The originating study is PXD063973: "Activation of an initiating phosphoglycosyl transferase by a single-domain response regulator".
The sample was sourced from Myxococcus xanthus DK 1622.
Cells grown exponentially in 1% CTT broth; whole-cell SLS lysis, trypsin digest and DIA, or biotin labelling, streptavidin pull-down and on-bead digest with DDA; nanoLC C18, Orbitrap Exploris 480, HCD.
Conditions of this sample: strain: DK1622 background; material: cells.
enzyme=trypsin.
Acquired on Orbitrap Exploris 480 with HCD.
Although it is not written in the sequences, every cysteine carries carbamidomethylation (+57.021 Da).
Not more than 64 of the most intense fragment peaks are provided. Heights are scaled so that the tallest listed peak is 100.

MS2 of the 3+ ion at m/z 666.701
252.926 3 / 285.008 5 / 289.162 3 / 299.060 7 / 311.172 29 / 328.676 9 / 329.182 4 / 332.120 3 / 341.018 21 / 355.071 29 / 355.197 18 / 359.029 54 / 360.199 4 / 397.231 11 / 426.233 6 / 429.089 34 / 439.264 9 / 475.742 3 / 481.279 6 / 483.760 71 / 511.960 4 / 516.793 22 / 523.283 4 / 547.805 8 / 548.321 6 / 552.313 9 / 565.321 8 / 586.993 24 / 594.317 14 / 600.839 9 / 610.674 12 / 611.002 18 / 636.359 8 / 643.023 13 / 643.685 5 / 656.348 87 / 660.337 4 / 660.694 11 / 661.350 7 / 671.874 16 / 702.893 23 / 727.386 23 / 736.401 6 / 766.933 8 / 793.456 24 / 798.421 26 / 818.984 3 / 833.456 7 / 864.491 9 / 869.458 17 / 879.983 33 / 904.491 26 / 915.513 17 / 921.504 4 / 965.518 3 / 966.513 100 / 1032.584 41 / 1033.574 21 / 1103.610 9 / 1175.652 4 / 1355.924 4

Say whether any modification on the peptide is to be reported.
No modification to report.

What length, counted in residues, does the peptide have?
22 residues long.

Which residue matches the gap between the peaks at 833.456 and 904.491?
The two peaks differ by 71.035; this matches alanine (A), residue mass 71.037.

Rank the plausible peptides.
APAPEKPAAAKPAAAPAQAGGR (confident, 99%)

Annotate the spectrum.
y11 966.513, y7 656.348, y11++ 483.760, b11 1032.584, y19++ 879.983, int PAAA 311.172, y9 798.421, b10 904.491, y19+++ 586.993, y8 727.386, y16++ 702.893, b11++ 516.793, int PEK 355.197, y20++ 915.513, y10 869.458, b15++ 671.874, b6 594.317, y21+++ 643.023, y20+++ 610.674, parent-H2O+++ 660.694, b13++ 600.839, y7++ 328.676, int PAAAK 439.264, b12++ 565.321, y12++ 547.805, y17++ 766.933, b14++ 636.359, b9 833.456, int APEK 426.233, y4 360.199, y3 289.162